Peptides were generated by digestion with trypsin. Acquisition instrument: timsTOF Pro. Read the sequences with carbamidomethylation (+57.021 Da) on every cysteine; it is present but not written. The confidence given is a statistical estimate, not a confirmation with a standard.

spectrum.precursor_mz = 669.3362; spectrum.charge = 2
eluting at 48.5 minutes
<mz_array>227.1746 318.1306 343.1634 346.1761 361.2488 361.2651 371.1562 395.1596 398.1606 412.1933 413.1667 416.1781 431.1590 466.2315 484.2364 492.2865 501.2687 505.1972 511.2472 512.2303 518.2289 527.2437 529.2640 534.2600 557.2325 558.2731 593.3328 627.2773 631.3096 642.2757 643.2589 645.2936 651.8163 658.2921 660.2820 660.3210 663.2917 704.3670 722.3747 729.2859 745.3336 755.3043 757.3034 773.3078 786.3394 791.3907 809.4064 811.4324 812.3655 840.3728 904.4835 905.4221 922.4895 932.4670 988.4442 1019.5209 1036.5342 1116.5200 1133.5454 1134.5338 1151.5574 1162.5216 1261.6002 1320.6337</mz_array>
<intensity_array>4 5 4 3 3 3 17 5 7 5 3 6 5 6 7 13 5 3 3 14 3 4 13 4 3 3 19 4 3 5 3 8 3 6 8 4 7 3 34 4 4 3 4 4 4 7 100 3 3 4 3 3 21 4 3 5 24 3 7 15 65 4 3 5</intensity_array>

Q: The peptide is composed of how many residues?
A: Residue count: 12.

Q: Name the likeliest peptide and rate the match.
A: SVDNLSETMLTK, probability 0.99

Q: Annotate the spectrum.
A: 318.1306 -> int(SET), 343.1634 -> int(DNL), 361.2488 -> y3, 416.1781 -> b4, 492.2865 -> y4, 501.2687 -> a5, 511.2472 -> b5-H2O, 512.2303 -> b5-NH3, 529.2640 -> b5, 593.3328 -> y5, 660.3210 -> prec-H2O++, 704.3670 -> y6-H2O, 722.3747 -> y6, 745.3336 -> b7, 791.3907 -> y7-H2O, 809.4064 -> y7, 904.4835 -> y8-H2O, 922.4895 -> y8, 1036.5342 -> y9, 1133.5454 -> y10-H2O, 1134.5338 -> y10-NH3, 1151.5574 -> y10

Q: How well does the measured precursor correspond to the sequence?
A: The computed m/z is 669.3345; the error is therefore +2.6 ppm.